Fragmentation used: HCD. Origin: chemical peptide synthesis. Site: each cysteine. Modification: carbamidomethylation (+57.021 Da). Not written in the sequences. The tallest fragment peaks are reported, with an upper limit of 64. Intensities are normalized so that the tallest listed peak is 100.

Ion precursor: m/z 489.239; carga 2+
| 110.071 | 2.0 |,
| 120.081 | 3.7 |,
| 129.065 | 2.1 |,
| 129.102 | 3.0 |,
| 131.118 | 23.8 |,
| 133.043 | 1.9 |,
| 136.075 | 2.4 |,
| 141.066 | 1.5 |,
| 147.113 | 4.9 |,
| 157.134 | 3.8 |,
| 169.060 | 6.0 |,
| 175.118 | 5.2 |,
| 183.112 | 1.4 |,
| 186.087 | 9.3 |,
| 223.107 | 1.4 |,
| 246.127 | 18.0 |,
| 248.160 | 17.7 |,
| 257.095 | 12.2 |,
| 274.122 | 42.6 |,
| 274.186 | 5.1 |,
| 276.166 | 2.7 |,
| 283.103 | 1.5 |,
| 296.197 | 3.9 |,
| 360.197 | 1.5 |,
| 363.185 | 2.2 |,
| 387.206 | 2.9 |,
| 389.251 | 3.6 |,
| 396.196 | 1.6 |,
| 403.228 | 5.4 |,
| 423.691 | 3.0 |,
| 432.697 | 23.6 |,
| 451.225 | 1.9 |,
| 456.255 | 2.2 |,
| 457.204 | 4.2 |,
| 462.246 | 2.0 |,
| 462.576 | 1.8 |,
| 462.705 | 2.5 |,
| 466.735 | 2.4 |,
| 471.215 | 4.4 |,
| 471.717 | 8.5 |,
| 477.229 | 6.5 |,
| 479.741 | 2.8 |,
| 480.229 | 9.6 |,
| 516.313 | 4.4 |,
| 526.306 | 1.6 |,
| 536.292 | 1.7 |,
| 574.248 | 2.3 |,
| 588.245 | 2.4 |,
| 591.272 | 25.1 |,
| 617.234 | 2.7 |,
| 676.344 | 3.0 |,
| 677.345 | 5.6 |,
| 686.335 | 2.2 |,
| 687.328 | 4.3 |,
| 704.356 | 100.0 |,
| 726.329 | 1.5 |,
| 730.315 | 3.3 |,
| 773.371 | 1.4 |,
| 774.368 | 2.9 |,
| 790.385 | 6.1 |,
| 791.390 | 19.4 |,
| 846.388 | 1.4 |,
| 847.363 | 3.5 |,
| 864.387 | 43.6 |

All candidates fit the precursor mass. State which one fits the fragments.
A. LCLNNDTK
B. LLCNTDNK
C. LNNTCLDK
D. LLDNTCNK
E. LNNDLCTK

Candidate A. The b and y ions that match come to 11 for A, 6 for B, 3 for C, 3 for D and 6 for E.

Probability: 0.99
Fragment ions: 147.11 (y1) | 248.16 (y2) | 363.19 (y3) | 477.23 (y4) | 591.27 (y5) | 704.36 (y6) | 864.39 (y7) | 432.70 (y7^2) | 274.12 (b2) | 387.21 (b3) | 730.32 (b6) | 129.10 (y1-18) | 574.25 (y5-17) | 687.33 (y6-17) | 847.36 (y7-17) | 423.69 (y7-18^2) | 246.13 (a2) | 480.23 (prec-18^2) | 457.20 (internal LNND) | 133.04 (Imm-C(cam))
Looks chimeric with: GQNCLEVR (2+, m/z 488.24): 175.12 (y1) | 186.09 (b2) | 274.19 (y2) | 403.23 (y3) | 516.31 (y4) | 676.34 (y5) | 790.39 (y6)